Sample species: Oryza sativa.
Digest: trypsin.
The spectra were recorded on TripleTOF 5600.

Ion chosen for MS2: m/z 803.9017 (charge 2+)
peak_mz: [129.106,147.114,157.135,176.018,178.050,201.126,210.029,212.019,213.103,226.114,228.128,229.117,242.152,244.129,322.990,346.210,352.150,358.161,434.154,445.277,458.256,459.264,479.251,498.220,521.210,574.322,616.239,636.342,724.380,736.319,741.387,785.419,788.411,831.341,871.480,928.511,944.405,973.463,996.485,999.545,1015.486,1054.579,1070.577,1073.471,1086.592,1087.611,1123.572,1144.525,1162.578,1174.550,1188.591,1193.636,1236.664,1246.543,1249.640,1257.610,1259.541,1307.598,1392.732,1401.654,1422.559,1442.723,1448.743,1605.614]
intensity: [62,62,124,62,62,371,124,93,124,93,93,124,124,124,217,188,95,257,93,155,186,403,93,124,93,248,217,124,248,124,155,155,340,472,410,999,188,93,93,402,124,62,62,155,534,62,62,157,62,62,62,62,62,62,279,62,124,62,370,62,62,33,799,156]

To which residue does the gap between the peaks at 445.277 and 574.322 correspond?
Taking the difference yields 129.045, in agreement with glutamate (E), residue mass 129.043.

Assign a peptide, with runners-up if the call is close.
DLEYSAGPTVEVAQK
Conf.: 99%
Not ruled out: none

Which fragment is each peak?
y9 928.511 | y11 1086.592 | y8 871.480 | y10 999.545 | a2 201.126 | y12 1249.640 | b3 358.161 | y5 574.322 | y3 346.210 | b11-H2O 1144.525 | y4 445.277 | b2 229.117 | b7 736.319 | b10-H2O 1015.486 | y1 147.114